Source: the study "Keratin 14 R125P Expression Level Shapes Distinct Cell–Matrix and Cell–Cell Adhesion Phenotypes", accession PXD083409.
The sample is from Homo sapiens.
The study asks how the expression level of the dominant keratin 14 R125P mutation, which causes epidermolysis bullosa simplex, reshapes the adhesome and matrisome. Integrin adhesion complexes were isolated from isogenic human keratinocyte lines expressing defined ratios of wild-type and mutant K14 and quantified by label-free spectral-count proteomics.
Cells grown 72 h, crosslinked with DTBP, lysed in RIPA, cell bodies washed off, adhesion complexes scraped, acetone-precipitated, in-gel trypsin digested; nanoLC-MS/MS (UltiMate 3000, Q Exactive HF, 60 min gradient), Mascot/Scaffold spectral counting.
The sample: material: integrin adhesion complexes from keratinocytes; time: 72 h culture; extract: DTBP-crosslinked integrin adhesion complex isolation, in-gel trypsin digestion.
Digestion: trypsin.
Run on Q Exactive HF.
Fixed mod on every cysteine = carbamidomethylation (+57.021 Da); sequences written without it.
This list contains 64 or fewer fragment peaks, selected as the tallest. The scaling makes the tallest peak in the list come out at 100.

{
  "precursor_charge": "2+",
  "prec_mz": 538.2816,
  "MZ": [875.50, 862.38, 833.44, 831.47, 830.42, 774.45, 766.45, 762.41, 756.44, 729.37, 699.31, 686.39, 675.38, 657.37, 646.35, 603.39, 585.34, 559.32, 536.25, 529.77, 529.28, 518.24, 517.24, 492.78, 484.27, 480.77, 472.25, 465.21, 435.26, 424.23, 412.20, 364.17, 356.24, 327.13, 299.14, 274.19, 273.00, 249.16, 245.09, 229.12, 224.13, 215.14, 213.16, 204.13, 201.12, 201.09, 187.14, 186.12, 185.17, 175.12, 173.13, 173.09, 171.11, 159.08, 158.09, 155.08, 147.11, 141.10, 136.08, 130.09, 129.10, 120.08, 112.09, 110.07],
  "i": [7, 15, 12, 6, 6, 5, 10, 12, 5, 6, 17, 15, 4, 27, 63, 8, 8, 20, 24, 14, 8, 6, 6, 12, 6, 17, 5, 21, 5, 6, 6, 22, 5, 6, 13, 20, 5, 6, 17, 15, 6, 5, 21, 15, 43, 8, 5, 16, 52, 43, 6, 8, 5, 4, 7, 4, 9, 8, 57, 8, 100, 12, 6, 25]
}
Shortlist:
* FN(-nh3)GKSGVEVR (likely, 75%)
Assigned peaks: 112.09 R-17 immonium; 120.08 F immonium; 158.09 y1-17; 175.12 y1; 245.09 b2; 274.19 y2; 412.20 b4-18; 517.24 b5; 529.28 prec-18^2; 529.77 prec-17^2; 559.32 y5; 646.35 y6; 756.44 y7-18; 774.45 y7; 831.47 y8